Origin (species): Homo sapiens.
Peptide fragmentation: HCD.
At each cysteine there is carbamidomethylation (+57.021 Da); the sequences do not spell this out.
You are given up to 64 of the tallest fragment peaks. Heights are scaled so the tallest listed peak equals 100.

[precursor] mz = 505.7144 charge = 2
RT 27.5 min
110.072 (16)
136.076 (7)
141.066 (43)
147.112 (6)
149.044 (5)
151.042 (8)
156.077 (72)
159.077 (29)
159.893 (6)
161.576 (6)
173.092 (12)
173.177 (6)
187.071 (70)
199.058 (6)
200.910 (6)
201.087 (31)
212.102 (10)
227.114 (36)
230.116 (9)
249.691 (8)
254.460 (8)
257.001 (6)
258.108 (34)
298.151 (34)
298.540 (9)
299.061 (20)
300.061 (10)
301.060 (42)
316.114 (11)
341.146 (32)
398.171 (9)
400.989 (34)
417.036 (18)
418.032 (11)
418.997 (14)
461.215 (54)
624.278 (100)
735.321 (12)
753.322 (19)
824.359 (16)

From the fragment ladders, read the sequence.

The precursor ion (m/z 505.7144, charge 2+) has a neutral mass of 1009.414 Da.

Start at 19.018 (water plus a proton) and follow the y series from the C-terminus:
y1 156.077: +137.059 = H
y2 227.114: +71.037 = A
y3 298.151: +71.037 = A
y4 461.215: +163.064 = Y
y5 624.278: +163.063 = Y
y6 753.322: +129.044 = E
y7 824.359: +71.037 = A
From the last y ion to the intact peptide (MH+): 186.06 = a gap that may be W, or A + D, or E + G (this step gives no order)

Reading the b ions from the N-terminus, with a proton (1.007) as the start:
b? 187.071: +186.064 = a gap that may be W, or A + D, or E + G (this step gives no order)
b? 258.108: +71.037 = A

The steps fix [186.064]AEYYAAH, where a mass stands for residues that they leave open.

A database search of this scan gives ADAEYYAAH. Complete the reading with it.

186.064 = AD (calculated 186.064)
Peptide mass: 1009.414 Da (calculated).

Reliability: 99%
Fragment annotation:
- imm. H, 110.072
- imm. Y, 136.076
- y(1), 156.077
- a(2), 159.077
- internal-AE-CO, 173.092
- b(2), 187.071
- internal-AE, 201.087
- y(2), 227.114
- a(3), 230.116
- b(3), 258.108
- y(3), 298.151
- internal-DAE, 316.114
- internal-YYA, 398.171
- y(4), 461.215
- y(5), 624.278
- y(6), 753.322
- y(7), 824.359